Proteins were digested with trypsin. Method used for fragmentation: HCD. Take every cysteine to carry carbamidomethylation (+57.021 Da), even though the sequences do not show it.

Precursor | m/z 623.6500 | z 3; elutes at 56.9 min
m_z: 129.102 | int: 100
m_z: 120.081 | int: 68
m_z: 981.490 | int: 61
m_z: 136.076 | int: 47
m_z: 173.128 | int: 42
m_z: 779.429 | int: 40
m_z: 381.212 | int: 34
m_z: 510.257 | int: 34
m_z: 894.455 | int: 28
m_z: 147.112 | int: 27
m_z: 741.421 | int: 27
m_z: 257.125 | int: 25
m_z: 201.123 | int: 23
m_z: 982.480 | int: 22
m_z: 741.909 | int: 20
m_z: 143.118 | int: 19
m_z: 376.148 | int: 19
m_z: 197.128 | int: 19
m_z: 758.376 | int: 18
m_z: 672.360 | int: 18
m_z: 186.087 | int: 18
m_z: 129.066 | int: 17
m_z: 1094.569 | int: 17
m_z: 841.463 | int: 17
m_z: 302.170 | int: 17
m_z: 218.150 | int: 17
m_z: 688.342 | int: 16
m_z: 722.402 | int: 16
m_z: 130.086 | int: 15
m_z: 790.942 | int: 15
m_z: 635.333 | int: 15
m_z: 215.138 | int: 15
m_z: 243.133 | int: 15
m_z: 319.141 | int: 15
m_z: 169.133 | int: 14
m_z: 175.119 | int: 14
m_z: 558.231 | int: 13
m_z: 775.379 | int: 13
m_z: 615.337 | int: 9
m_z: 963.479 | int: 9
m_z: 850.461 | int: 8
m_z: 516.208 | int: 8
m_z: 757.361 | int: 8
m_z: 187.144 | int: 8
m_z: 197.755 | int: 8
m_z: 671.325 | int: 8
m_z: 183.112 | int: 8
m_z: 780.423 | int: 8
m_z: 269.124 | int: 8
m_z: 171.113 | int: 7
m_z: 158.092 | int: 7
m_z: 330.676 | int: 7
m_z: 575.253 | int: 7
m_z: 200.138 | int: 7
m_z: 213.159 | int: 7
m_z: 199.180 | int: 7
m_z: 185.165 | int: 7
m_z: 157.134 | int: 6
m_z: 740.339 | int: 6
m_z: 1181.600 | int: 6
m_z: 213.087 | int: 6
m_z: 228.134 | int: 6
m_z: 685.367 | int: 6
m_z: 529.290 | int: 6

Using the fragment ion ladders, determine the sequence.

The precursor at m/z 623.6500, charge 3+, has a neutral mass of 1867.928 Da.

y series from the C-terminal end, starting value H2O + H+ (19.018):
y1 147.112: +128.094 = K
y2 218.150: +71.038 = A
y3 381.212: +163.062 = Y
y4 510.257: +129.045 = E
y6 722.402: +212.145 = a gap that may be L/I + V (this step gives no order)
y7 779.429: +57.027 = G
y8 894.455: +115.026 = D
y9 981.490: +87.035 = S
y10 1094.569: +113.079 = L/I
y11 1181.600: +87.031 = S
Mass difference, last y ion to MH+: 687.34 = residues not identified by this step

The b series is read from the N-terminus and starts from a proton (1.007):
b(n) 129.066: +128.059 = a gap that may be Q, or A + G (this step gives no order)
b(n) 257.125: +128.059 = Q
b(n) 575.253: +318.128 = residues not identified by this step
b(n) 688.342: +113.089 = L/I
b(n) 775.379: +87.037 = S

So far the sequence reads <128.059>Q<318.128>LSLSDG<212.145>EYAK, with masses in place of the unread parts. L is written for L/I.

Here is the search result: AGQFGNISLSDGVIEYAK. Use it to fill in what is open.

- AG: calculated 128.059, observed 128.059
- FGN: calculated 318.133, observed 318.128
- VI: calculated 212.152, observed 212.145
Total: 1867.932 Da calculated, 1867.928 Da from the precursor.

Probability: 99%
Ions assigned: 147.112 = y1 +K, 218.150 = y2 +A, 381.212 = y3 +Y, 510.257 = y4 +E, 722.402 = y6 +VI, 779.429 = y7 +G, 894.455 = y8 +D, 981.490 = y9 +S, 1094.569 = y10 +L, 1181.600 = y11 +S, 129.066 = b2 +AG, 257.125 = b3 +Q, 575.253 = b6 +FGN, 688.342 = b7 +I, 775.379 = b8 +S, 129.102 = y1-H2O, 130.086 = y1-NH3, 200.138 = y2-H2O, 201.123 = y2-NH3, 963.479 = y9-H2O, 558.231 = b6-NH3, 757.361 = b8-H2O, 158.092 = int. GQ-CO, 185.165 = int. VI-CO, 186.087 = int. GQ, 213.159 = int. VI, 215.138 = int. IE-CO, 228.134 = int. NI, 243.133 = int. IE, 319.141 = int. FGN, 120.081 = Imm-F, 136.076 = Imm-Y